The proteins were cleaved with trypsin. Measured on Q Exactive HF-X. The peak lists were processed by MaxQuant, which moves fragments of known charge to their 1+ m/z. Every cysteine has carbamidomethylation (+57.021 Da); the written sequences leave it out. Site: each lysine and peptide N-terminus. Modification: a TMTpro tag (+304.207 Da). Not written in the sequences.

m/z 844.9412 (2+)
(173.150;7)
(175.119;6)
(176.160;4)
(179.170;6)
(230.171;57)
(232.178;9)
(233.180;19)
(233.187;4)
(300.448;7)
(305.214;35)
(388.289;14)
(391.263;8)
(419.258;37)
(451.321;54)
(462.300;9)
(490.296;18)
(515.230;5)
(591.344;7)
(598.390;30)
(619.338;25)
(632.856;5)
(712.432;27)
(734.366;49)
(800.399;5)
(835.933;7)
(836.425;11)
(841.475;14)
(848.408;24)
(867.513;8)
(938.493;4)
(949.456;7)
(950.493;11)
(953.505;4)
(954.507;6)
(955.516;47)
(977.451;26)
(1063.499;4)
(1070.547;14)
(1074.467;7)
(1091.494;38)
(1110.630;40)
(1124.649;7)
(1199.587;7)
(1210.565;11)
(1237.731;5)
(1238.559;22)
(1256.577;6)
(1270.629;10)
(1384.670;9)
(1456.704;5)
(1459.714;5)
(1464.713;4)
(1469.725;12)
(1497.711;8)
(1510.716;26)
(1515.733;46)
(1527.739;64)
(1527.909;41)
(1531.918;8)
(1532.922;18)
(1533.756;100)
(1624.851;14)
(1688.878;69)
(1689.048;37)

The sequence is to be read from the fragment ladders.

For the precursor at m/z 844.9412 in charge state 2+, the neutral mass is 1687.868 Da.

y ions: C-terminus first, starting mass water plus a proton (19.018):
y1 451.321: +432.303 = K(+304.21)
y2 598.390: +147.069 = F
y3 712.432: +114.042 = N
y4 841.475: +129.043 = E
y5 955.516: +114.041 = N
y6 1070.547: +115.031 = D
y7 1199.587: +129.040 = E
y8 1270.629: +71.042 = A
Step from the final y ion to the whole peptide (MH+): 418.25 = N with the terminal +304.21

Reading from the N-terminal end, the b series starts at a proton (1.007):
b1 419.258: +418.251 = N with the terminal +304.21
b2 490.296: +71.038 = A
b3 619.338: +129.042 = E
b4 734.366: +115.028 = D
b5 848.408: +114.042 = N
b6 977.451: +129.043 = E
b7 1091.494: +114.043 = N
b8 1238.559: +147.065 = F
From the last b ion up to MH+ less water: 432.31 = K(+304.21)

Match: NAEDNENFK, calculated mass 1687.866 Da.

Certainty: very strong, 99%
Annotated peaks: 451.321 [y1+] | 598.390 [y2+] | 712.432 [y3+] | 841.475 [y4+] | 955.516 [y5+] | 1070.547 [y6+] | 1199.587 [y7+] | 1270.629 [y8+] | 419.258 [b1+] | 490.296 [b2+] | 619.338 [b3+] | 734.366 [b4+] | 848.408 [b5+] | 977.451 [b6+] | 1091.494 [b7+] | 1238.559 [b8+] | 938.493 [y5-NH3+] | 1074.467 [b7-NH3+] | 391.263 [a1+] | 462.300 [a2+] | 591.344 [a3+] | 949.456 [a6+] | 1063.499 [a7+] | 1210.565 [a8+] | 835.933 [p-H2O++] | 836.425 [p-NH3++] | 1688.878 [p+] | 305.214 [whole tag]